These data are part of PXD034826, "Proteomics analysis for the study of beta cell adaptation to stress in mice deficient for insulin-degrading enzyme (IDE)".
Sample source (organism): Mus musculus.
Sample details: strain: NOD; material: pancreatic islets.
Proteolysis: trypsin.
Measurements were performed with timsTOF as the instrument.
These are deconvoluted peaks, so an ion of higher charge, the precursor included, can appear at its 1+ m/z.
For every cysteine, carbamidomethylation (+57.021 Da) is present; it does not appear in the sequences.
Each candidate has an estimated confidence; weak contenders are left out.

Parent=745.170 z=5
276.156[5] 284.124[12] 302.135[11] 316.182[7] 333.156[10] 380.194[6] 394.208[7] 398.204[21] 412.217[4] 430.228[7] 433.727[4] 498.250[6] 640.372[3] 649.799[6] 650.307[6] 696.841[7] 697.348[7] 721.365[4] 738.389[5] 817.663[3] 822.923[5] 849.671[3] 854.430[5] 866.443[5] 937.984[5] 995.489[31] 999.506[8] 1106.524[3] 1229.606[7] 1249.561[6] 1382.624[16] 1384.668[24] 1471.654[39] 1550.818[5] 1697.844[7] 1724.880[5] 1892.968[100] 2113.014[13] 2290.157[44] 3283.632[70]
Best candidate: unassigned
Measured neutral mass: 3720.814 Da